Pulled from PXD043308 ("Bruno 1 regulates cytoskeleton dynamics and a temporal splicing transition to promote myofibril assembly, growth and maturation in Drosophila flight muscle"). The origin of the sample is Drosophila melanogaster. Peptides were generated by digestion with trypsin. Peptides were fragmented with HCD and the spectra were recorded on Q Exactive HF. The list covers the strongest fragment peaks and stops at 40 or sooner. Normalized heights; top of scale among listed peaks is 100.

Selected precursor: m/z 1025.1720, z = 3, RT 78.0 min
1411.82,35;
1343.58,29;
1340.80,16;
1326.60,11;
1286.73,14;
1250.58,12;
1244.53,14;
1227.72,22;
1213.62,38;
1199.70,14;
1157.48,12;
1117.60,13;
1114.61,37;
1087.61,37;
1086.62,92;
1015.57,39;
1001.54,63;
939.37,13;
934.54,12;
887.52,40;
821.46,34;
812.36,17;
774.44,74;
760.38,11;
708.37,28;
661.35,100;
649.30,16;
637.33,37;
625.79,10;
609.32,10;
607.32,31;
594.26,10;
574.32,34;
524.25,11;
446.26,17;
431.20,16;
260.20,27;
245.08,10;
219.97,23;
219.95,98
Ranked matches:
1) FAPSM(+15.99)VYTEDSVVDETSLAQLISQGELK 99%
Modified residues: oxidation on M5
Elemental formula: C134H213N31O49S
Calculated mass: 3072.4849 Da
Error: +3.0 ppm
Explained intensity: 49%
Bond coverage: 15 of 27
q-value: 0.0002
From protein: Small ribosomal subunit protein mS39 (Ptcd3, A1Z9A8)
Position in protein: 120-147
Neutral mass: 3072.494 Da
Annotated peaks: 245.08 -> internal-ED; 260.20 -> y2; 431.20 -> internal-PSM(+15.99)V; 446.26 -> y4; 574.32 -> y5; 594.26 -> internal-PSM(+15.99)VY; 649.30 -> b6; 661.35 -> y6; 774.44 -> y7; 812.36 -> b7; 887.52 -> y8; 1015.57 -> y9; 1086.62 -> y10; 1157.48 -> b10; 1199.70 -> y11; 1244.53 -> b11; 1286.73 -> y12; 1343.58 -> b12